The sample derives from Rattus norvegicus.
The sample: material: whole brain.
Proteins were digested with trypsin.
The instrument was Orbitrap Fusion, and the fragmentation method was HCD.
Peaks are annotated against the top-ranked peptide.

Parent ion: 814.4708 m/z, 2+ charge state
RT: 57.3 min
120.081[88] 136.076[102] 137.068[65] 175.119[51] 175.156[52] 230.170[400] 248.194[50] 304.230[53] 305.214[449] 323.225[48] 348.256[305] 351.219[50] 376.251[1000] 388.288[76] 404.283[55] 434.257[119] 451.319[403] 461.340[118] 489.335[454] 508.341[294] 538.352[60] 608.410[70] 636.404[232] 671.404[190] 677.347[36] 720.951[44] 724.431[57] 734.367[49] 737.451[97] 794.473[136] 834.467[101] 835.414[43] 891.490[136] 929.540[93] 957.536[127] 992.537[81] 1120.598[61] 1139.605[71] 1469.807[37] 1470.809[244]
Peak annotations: b1+ (376.251) | b2+ (489.335) | tag ion (305.214) | y1+ (451.319) | a1+ (348.256) | y2+ (508.341) | b3+ (636.404) | y3+ (671.404) | y5+ (891.490) | b5+ (794.473) | b6+ (957.536) | a2+ (461.340) | imm Y (136.076) | y4+ (834.467) | b4+ (737.451) | a6+ (929.540) | imm F (120.081) | y6+ (992.537) | y7+ (1139.605) | a3+ (608.410) | b7+ (1120.598)
Best hit: [TMTpro]-AIFTGYYGK[TMTpro] (99%)
PTMs: a TMTpro tag on the N-terminus and a TMTpro tag on K9; Elemental formula: C66[13C]14H120N12[15N]4O19; Calculated monoisotopic mass: 1626.9267 Da; Mass error: +0.2 ppm; Share of listed intensity explained: 74%; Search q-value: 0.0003; Source protein: 2',3'-cyclic-nucleotide 3'-phosphodiesterase (Cnp, P13233); Species: Rattus norvegicus; Order taken from the database: none